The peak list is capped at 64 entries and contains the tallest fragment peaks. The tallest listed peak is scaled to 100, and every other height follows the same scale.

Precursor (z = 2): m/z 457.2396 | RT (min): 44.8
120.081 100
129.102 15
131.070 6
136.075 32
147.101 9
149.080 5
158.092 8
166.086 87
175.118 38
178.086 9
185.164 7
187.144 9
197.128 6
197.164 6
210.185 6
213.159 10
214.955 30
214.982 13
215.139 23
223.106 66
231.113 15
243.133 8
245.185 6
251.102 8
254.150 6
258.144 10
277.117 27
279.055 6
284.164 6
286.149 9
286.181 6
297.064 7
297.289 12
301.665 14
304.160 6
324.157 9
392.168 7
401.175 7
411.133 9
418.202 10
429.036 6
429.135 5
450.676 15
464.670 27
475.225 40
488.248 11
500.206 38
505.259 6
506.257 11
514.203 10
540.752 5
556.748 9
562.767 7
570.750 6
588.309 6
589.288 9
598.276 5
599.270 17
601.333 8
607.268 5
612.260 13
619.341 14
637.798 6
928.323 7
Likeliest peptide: KEFTLEF
Probability: 95%
Monoisotopic mass: 912.4593 Da; Mass error: +5.9 ppm; Share of listed intensity explained: 29%; Cleavages seen: 4 of 6; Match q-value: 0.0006; Observed mass: 912.465 Da; Residues whose order the peaks leave open: K1-E2, F3-T4
Interpreted peaks: y1 at 166.086 | b2 at 258.144 | b4 at 506.257 | b5 at 619.341 | y2-H2O at 277.117 | b4-H2O at 488.248 | b5-H2O at 601.333 | b5-NH3++ at 301.665 | imm F at 120.081

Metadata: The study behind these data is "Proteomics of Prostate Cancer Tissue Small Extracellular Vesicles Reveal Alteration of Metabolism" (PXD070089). The sample was obtained from Mus musculus. The sample: material: prostate tissue small extracellular vesicles; extract: ultracentrifugation with iodixanol density cushion. Protease used: trypsin. Fragmentation by HCD; spectra measured on Q Exactive HF.